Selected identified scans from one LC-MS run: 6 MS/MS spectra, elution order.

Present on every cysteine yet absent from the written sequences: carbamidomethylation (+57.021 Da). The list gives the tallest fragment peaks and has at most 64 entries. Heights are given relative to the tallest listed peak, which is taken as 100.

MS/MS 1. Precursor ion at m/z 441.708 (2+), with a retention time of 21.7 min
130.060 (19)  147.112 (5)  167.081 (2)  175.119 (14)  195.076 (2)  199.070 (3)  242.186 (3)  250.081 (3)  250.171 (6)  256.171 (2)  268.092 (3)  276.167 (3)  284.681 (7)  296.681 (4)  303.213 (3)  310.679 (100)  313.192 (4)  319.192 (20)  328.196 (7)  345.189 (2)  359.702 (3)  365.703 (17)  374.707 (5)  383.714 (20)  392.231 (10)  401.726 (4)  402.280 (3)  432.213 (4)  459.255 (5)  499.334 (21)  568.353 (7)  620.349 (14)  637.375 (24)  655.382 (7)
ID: [Acetyl]-SSS[Phospho]PVKR (0.99)
Theoretical neutral mass: 881.4008 Da | Share of listed intensity explained: 22% | Neutral mass: 881.401 Da
Ions assigned: 175.119 y1 +R; 303.213 y2 +K; 402.280 y3 +V; 499.334 y4 +P; 250.171 y4(2+); 568.353 y5-98; 284.681 y5-98(2+); 655.382 y6-98; 328.196 y6-98(2+); 199.070 b2-18

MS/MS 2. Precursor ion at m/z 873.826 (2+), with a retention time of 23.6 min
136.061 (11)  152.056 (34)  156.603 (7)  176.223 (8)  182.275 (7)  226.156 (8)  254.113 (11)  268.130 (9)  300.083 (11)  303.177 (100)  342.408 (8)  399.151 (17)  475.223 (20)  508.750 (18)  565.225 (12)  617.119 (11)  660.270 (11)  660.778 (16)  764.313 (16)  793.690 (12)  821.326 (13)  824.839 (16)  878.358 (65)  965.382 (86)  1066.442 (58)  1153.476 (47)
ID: VDDS[Phospho]PSTSGGSSDGDQR (0.99)
Theoretical neutral mass: 1745.6377 Da | Share of listed intensity explained: 71% | Neutral mass: 1745.637 Da
Ions assigned: 303.177 y2 +QR; 475.223 y4 +GD; 764.313 y7 +SSD; 821.326 y8 +G; 878.358 y9 +G; 965.382 y10 +S; 1066.442 y11 +T; 1153.476 y12 +S; 660.270 y6-17; 399.151 b4-98; 824.839 parent-98(2+)

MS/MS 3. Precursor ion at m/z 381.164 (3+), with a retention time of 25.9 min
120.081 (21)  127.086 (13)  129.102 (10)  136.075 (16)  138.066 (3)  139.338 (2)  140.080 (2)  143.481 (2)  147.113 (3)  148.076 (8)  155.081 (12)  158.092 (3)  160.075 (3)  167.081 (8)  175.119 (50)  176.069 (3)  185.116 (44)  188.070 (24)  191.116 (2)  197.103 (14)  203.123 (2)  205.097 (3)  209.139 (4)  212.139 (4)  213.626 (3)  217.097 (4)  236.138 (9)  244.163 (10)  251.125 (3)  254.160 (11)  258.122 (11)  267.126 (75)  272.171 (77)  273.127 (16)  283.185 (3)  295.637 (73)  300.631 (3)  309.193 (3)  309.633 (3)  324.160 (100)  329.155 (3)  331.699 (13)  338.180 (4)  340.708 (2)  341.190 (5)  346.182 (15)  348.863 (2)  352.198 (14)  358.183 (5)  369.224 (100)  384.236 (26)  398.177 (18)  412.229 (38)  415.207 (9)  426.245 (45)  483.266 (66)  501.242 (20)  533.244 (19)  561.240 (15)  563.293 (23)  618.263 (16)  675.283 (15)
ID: GRDS[Phospho]YGGPPR (0.99)
Theoretical neutral mass: 1140.4713 Da | Share of listed intensity explained: 48% | Neutral mass: 1140.470 Da
Ions assigned: 175.119 y1 +R; 272.171 y2 +P; 369.224 y3 +P; 185.116 y3(2+); 426.245 y4 +G; 213.626 y4(2+); 483.266 y5 +G; 329.155 b3 +GRD; 158.092 y1-17; 254.160 y2-18; 352.198 y3-17; 358.183 y7-98(2+); 197.103 b2-17; 398.177 b4-98; 561.240 b5-98; 618.263 b6-98; 309.633 b6-98(2+); 675.283 b7-98; 127.086 internal GP-28; 155.081 internal GP; 136.075 Imm-Y

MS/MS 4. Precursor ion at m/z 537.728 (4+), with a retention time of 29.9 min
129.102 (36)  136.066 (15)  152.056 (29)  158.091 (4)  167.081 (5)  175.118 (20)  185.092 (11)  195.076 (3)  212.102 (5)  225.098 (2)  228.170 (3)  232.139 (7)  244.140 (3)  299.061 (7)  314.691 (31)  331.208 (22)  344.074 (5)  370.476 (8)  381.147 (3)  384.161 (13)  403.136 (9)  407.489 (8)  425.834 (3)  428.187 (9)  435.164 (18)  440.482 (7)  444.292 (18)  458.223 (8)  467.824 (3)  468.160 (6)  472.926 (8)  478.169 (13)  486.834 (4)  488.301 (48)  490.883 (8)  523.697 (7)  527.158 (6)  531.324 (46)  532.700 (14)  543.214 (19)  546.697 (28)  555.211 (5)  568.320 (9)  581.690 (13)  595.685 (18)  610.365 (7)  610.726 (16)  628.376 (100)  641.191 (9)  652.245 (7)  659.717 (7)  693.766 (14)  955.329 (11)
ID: RSS[Phospho]DDCHDHQTTPSLGVR (0.85); else RS[Phospho]SDDCHDHQTTPSLGVR (0.10)
These differ only in where the modification sits.
Theoretical neutral mass: 2146.8851 Da | Share of listed intensity explained: 55% | Neutral mass: 2146.883 Da
Ions assigned, taking the likeliest candidate: 175.118 y1 +R; 331.208 y3 +GV; 444.292 y4 +L; 531.324 y5 +S; 628.376 y6 +P; 314.691 y6(2+); 244.140 b2 +RS; 641.191 b5 +S[Phospho]DD; 527.158 b8(2+) +CHD; 595.685 b9(2+) +H; 659.717 b10(2+) +Q; 158.091 y1-17; 610.365 y6-18; 428.187 b4-98; 543.214 b5-98; 955.329 b8-98; 478.169 b8-98(2+); 546.697 b9-98(2+); 610.726 b10-98(2+); 167.081 internal PS-18; 185.092 internal PS

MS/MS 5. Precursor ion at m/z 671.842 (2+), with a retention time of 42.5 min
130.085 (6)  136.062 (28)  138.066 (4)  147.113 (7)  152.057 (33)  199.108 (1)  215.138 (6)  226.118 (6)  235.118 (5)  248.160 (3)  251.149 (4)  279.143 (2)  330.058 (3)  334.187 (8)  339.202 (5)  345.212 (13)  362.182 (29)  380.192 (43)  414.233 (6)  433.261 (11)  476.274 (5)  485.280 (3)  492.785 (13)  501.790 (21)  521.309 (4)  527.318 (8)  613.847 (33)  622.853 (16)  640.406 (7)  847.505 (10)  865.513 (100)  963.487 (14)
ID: ELHPQLLS[Phospho]PTK (0.99)
Theoretical neutral mass: 1341.6694 Da | Share of listed intensity explained: 68% | Neutral mass: 1341.669 Da
Ions assigned: 147.113 y1 +K; 248.160 y2 +T; 345.212 y3 +P; 963.487 y8; 380.192 b3 +ELH; 130.085 y1-17; 414.233 y4-98; 527.318 y5-98; 640.406 y6-98; 865.513 y8-98; 433.261 y8-98(2+); 501.790 y9-98(2+); 362.182 b3-18; 215.138 a2; 622.853 parent-98(2+); 199.108 internal PT; 226.118 internal PQ; 235.118 internal HP; 251.149 internal LH; 339.202 internal PQL

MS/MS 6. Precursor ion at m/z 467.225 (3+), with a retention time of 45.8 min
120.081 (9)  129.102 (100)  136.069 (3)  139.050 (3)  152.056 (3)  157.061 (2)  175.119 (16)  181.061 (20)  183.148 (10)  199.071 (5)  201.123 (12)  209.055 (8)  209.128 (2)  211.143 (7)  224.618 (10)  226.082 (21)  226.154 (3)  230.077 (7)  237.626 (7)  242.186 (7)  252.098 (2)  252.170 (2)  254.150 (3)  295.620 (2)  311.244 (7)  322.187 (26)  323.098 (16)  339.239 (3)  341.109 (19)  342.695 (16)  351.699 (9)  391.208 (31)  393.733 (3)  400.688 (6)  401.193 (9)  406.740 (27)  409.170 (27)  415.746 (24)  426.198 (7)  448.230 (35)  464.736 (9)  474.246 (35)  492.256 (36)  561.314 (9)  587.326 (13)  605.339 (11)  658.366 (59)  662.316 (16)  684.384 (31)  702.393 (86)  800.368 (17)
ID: ENDIKPLTS[Phospho]FR (0.95)
Theoretical neutral mass: 1398.6544 Da | Share of listed intensity explained: 38% | Neutral mass: 1398.653 Da
Ions assigned: 175.119 y1 +R; 322.187 y2 +F; 295.620 y4(2+) +TS[Phospho]; 800.368 y6 +PL; 400.688 y6(2+); 464.736 y7(2+) +K; 391.208 y3-98; 492.256 y4-98; 605.339 y5-98; 702.393 y6-98; 351.699 y6-98(2+); 415.746 y7-98(2+); 226.082 b2-18; 341.109 b3-18; 339.239 internal IKP; 120.081 Imm-F

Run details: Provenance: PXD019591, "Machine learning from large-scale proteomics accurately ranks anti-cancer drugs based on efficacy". The sample was taken from Homo sapiens. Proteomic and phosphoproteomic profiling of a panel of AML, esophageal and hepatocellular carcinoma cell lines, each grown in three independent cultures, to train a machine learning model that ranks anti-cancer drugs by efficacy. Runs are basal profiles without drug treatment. Recorded for this sample: material: cancer cell line. Digestion of the proteins employed trypsin. The mass spectrometer was Q Exactive Plus.